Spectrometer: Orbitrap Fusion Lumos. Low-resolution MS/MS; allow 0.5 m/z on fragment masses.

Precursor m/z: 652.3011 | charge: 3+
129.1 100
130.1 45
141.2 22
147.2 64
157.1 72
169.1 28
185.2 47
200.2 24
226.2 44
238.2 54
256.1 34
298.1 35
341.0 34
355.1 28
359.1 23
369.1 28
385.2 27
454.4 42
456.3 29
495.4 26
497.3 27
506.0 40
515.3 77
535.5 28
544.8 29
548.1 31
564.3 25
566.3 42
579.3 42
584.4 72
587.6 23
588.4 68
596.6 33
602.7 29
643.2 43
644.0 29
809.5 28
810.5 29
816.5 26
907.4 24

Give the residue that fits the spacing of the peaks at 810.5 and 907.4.
The step is 96.9; proline (P) has residue mass 97.1 and matches it.

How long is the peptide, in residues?
Number of residues: 18.

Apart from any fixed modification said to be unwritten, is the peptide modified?
Yes, modified as follows: phosphorylation on S7 and phosphorylation on S13.

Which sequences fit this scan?
SPAEAKS(+79.97)PAEPKS(+79.97)PATVK
Confidence: 0.95

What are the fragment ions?
- y1, 147.2
- a2, 157.1
- b2, 185.2
- b3-H2O, 238.2
- b3, 256.1
- b4, 385.2
- y8++, 454.4
- b5, 456.3
- y5-H2O, 497.3
- y5, 515.3
- b11-H2O++, 564.3
- b6-H2O, 566.3
- b6 or y6-H3PO4, 584.4
- b12-H3PO4++, 588.4
- y11++, 602.7
- y8-H3PO4, 809.5
- y7, 810.5
- y8, 907.4